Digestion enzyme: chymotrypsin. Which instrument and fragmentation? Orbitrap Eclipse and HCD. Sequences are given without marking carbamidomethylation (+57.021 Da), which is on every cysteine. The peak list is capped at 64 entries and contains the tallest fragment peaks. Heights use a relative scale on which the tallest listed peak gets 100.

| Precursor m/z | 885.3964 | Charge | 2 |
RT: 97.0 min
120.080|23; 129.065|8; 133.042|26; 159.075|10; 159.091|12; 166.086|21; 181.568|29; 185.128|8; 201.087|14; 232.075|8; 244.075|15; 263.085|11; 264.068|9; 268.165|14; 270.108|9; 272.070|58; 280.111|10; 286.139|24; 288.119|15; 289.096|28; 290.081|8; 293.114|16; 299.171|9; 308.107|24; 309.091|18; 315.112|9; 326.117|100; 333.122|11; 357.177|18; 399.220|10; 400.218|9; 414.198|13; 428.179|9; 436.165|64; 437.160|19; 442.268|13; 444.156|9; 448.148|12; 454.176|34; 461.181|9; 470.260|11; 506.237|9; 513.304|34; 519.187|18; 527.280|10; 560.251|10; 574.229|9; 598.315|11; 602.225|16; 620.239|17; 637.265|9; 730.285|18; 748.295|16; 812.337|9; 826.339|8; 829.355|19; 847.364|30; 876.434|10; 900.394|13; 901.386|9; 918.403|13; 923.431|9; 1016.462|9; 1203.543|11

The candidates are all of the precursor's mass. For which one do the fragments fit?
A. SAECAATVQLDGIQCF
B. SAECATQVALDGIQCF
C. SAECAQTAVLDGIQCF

Option B: SAECATQVALDGIQCF.

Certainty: 99%
Peak assignments: 166.086: y1+ +F, 326.117: y2+ +C, 454.176: y3+ +Q, 923.431: y8+, 159.075: b2+ +SA, 288.119: b3+ +E, 448.148: b4+ +C, 519.187: b5+ +A, 620.239: b6+ +T, 748.295: b7+ +Q, 847.364: b8+ +V, 918.403: b9+ +A, 1203.543: b12+ +LDG, 308.107: y2-H2O+, 436.165: y3-H2O+, 270.108: b3-H2O+, 602.225: b6-H2O+, 730.285: b7-H2O+, 829.355: b8-H2O+, 900.394: b9-H2O+, 901.386: b9-NH3+, 286.139: int(LDG), 299.171: int(QVA), 315.112: int(CAT-H2O), 333.122: int(CAT), 357.177: int(ALDG), 400.218: int(ATQV), 414.198: int(DGIQ), 461.181: int(CATQ), 120.080: imm(F), 133.042: imm(C(cam))